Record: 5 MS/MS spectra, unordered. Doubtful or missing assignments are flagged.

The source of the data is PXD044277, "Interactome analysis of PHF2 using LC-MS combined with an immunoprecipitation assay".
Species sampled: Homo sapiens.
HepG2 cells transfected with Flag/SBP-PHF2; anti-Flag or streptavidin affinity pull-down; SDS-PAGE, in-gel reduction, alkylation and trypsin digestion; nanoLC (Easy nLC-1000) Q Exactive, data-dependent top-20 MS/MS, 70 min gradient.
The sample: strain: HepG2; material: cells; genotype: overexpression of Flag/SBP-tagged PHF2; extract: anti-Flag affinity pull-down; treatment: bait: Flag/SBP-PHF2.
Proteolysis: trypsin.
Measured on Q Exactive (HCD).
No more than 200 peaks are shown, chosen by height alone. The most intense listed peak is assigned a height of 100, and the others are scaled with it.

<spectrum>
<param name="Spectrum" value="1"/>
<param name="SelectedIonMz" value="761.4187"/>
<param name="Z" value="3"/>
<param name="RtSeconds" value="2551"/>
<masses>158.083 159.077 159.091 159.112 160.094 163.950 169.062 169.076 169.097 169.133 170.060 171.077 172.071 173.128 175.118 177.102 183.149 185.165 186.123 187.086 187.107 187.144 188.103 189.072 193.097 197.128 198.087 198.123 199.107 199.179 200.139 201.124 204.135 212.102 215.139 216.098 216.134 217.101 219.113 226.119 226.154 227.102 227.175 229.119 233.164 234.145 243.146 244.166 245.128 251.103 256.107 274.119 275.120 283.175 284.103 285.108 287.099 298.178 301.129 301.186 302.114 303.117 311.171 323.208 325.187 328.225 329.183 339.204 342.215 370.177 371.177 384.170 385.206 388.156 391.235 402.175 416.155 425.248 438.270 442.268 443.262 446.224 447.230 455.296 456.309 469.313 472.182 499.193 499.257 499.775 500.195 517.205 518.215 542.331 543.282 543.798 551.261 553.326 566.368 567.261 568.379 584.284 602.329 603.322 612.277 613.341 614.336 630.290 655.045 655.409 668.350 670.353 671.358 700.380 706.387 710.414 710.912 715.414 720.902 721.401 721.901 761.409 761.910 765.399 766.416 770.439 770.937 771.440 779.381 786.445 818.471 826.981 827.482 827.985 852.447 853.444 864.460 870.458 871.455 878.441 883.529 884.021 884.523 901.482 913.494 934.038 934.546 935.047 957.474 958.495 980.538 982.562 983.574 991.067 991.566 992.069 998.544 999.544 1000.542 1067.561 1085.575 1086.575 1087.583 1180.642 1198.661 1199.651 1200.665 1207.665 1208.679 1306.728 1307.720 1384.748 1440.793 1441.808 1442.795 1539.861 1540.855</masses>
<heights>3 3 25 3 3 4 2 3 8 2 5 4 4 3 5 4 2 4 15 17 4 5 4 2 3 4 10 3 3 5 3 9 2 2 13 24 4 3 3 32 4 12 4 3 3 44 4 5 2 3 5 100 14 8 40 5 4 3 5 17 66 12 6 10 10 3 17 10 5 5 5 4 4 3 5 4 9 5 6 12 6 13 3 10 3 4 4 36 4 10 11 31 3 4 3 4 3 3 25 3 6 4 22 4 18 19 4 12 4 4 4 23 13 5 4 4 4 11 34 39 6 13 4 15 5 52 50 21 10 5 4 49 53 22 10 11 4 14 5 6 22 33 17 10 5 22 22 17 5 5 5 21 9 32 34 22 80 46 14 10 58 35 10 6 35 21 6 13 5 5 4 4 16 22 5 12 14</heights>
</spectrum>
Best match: DWNTLIVGK[+57.0215]LSPWIRPDSK
Estimated probability: 0.75
Neutral mass: 2281.234 Da
Fragment ions: 159.091 imm(W), 160.094 imm(W) isotope, 173.128 internal LS-CO, 187.144 internal TL-CO, 188.103 internal NT-CO, 197.128 internal TL-H2O, 198.087 internal NT-H2O, 199.179 internal LI-CO, 201.124 internal LS, 215.139 internal TL, 216.098 internal NT, 216.134 y2-H2O, 217.101 internal NT isotope, 227.175 internal LI, 234.145 y2, 243.146 internal GK[+57.0215], 274.119 a2, 275.120 a2 isotope, 284.103 b2-H2O, 285.108 b2-H2O isotope, 298.178 internal LSP, 301.129 internal WN, 302.114 b2, 303.117 b2 isotope, 311.171 internal NTL-H2O, 328.225 internal TLI, 329.183 internal NTL, 342.215 internal VGK[+57.0215], 384.170 internal WNT-H2O, 388.156 a3, 402.175 internal WNT, 416.155 b3, 442.268 internal NTLI, 443.262 internal GK[+57.0215]LS, 446.224 y4, 447.230 y4 isotope, 455.296 internal IVGK[+57.0215], 499.193 b4-H2O, 499.775 y8^2, 500.195 b4-H2O isotope, 517.205 b4, 553.326 internal PWIR, 602.329 y5, 612.277 b5-H2O, 630.290 b5, 715.414 y6, 720.902 y12^2, 721.401 y12^2 isotope, 721.901 y12^2 2nd isotope, 770.439 y13^2, 770.937 y13^2 isotope, 771.440 y13^2 2nd isotope, 818.471 y14-NH3^2, 826.981 y14^2, 827.482 y14^2 isotope, 827.985 y14^2 2nd isotope, 883.529 y15^2, 901.482 y7, 934.038 y16^2, 934.546 y16^2 isotope, 935.047 y16^2 2nd isotope, 980.538 y8-H2O, 982.562 y17-NH3^2, 991.067 y17^2, 991.566 y17^2 isotope, 992.069 y17^2 2nd isotope, 998.544 y8, 999.544 y8 isotope, 1000.542 y8 2nd isotope, 1067.561 b9-NH3, 1085.575 y9, 1086.575 y9 isotope, 1087.583 y9 2nd isotope, 1180.642 b10-NH3, 1198.661 y10, 1440.793 y12, 1441.808 y12 isotope, 1539.861 y13, 1540.855 y13 isotope

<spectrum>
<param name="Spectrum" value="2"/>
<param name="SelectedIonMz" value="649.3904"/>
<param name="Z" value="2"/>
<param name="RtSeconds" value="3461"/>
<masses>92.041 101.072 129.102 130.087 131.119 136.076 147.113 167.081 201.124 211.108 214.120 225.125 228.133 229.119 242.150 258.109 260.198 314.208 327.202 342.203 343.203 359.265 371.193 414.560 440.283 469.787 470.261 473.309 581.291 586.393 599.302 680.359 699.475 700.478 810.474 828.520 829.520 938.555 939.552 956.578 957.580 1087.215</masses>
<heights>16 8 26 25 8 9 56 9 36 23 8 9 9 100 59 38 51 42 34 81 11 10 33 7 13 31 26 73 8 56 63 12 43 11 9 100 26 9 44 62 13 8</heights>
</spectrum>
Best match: [+27.9949]-TVLQELINVLK
Estimated probability: 0.90
Mods: formylation on the N-terminus | Calculated mass: 1296.7653 Da | Mass error: +0.7 ppm | Backbone bonds with an ion: 9 of 10 | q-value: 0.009 | Neutral mass: 1296.766 Da
Fragment ions: 101.072 imm(Q), 129.102 y1-H2O, 130.087 y1-NH3, 147.113 y1, 201.124 a2, 211.108 b2-H2O, 214.120 internal NV, 228.133 internal IN, 229.119 b2, 242.150 internal LQ, 258.109 internal QE, 260.198 y2, 314.208 a3, 327.202 internal INV, 342.203 b3, 343.203 b3 isotope, 359.265 y3, 371.193 internal LQE, 469.787 y8-H2O^2, 470.261 b4, 473.309 y4, 581.291 b5-H2O, 586.393 y5, 599.302 b5, 699.475 y6, 700.478 y6 isotope, 828.520 y7, 829.520 y7 isotope, 939.552 y8-NH3, 956.578 y8, 957.580 y8 isotope

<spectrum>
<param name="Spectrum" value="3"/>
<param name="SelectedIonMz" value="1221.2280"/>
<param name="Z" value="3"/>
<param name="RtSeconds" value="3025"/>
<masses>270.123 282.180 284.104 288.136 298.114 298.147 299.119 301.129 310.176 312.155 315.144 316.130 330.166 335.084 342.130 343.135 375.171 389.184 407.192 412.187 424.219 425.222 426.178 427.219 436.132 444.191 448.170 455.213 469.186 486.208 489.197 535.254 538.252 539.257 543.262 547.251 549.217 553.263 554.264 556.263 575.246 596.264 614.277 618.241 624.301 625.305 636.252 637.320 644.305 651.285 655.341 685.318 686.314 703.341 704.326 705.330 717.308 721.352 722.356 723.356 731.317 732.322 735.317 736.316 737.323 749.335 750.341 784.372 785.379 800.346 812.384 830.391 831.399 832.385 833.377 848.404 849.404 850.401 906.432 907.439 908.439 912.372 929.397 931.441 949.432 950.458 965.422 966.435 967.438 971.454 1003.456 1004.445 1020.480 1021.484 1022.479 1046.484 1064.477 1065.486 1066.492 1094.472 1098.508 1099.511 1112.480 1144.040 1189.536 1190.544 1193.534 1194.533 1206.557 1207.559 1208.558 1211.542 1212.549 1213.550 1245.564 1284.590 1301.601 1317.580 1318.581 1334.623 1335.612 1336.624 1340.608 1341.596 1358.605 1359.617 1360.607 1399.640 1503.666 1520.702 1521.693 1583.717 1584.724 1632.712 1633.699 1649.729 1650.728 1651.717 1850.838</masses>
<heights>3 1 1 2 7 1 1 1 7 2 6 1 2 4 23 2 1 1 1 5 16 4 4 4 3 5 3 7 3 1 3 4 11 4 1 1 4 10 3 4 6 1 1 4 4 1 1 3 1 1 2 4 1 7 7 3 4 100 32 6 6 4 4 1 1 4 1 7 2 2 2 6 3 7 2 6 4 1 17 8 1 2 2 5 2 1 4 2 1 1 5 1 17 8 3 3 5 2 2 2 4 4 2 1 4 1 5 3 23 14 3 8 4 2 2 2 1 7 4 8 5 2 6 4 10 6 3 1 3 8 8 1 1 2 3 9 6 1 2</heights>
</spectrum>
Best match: not identified
Neutral mass: 3660.662 Da

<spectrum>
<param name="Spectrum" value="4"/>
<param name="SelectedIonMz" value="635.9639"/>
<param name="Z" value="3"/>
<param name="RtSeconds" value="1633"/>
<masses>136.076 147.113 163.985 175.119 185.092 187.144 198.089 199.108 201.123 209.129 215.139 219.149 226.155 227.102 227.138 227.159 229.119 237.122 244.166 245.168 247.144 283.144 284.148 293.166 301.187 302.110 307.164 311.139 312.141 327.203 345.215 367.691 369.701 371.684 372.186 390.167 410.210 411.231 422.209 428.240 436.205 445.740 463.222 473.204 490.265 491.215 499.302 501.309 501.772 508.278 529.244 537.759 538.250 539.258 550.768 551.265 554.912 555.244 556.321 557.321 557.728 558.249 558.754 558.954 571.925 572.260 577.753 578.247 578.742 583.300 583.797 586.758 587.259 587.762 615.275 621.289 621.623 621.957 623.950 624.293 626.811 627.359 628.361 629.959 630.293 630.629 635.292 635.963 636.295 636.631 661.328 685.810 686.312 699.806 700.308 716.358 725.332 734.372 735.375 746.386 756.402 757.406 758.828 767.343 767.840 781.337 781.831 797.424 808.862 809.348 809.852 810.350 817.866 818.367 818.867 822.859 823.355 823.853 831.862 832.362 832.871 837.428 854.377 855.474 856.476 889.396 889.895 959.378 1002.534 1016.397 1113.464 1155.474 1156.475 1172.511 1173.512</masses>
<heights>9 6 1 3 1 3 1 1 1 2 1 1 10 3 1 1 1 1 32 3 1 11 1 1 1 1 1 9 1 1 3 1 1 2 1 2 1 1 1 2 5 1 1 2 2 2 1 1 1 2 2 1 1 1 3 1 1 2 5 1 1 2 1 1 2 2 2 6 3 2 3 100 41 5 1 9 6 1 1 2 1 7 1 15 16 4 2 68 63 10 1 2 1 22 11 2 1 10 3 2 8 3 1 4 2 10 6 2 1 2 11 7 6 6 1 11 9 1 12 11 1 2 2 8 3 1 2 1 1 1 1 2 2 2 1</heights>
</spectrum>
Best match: RNRE[+57.0215]EEWDPEYTPK
Estimated probability: 0.25
Lower-ranked matches: RNREE[+57.0215]EWDPEYTPK - 0.25; [+57.0215]-RNREEEWDPEYTPK - 0.20
Too few site-determining ions to place the modification firmly.
Neutral mass: 1904.870 Da
Fragment ions, taking the likeliest candidate: 136.076 imm(Y), 147.113 y1, 199.108 internal TP, 226.155 y2-H2O, 227.102 internal PE, 227.138 y2-NH3, 227.159 y2-H2O isotope, 244.166 y2, 245.168 y2 isotope, 307.164 b4^2, 327.203 y3-H2O, 345.215 y3, 367.691 y6^2, 371.684 b5^2, 372.186 b5^2 isotope, 390.167 internal PEY, 436.205 b6^2, 490.265 y4-H2O, 491.215 internal PEYT, 508.278 y4, 529.244 b7^2, 577.753 b8-H2O^2, 578.247 b8-NH3^2, 586.758 b8^2, 587.259 b8^2 isotope, 587.762 b8^2 2nd isotope, 629.959 p-H2O^3, 630.293 p-H2O^3 isotope, 630.629 p-H2O^3 2nd isotope, 635.963 p^3, 636.295 p^3 isotope, 636.631 p^3 2nd isotope, 699.806 b10^2, 700.308 b10^2 isotope, 716.358 y6-H2O, 725.332 b5-NH3, 734.372 y6, 735.375 y6 isotope, 781.337 b11^2, 809.852 y12-NH3^2, 810.350 y12-NH3^2 isotope, 822.859 b12-H2O^2, 823.355 b12-H2O^2 isotope, 823.853 b12-H2O^2 2nd isotope, 831.862 b12^2, 832.362 b12^2 isotope, 832.871 b12^2 2nd isotope, 854.377 b6-NH3, 1155.474 b8-NH3, 1156.475 b8-NH3 isotope, 1172.511 b8, 1173.512 b8 isotope

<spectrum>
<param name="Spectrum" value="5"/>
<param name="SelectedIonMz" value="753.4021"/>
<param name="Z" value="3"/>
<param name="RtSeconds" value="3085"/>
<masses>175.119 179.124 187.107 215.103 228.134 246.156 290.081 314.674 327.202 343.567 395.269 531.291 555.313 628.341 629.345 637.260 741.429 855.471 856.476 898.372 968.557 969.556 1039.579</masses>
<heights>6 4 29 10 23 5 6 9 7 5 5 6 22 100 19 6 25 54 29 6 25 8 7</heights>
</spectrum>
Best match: DVLNLVYLC[+57.0215]EALNLPE[+57.0215]VAR
Estimated probability: 0.70
Neutral mass: 2257.184 Da
Fragment ions: 175.119 y1, 187.107 a2, 215.103 b2, 228.134 internal LN, 246.156 y2, 290.081 internal C[+57.0215]E, 314.674 y5^2, 327.202 internal VLN, 531.291 y4, 555.313 b5, 628.341 y5, 629.345 y5 isotope, 741.429 y6, 855.471 y7, 856.476 y7 isotope, 968.557 y8, 969.556 y8 isotope, 1039.579 y9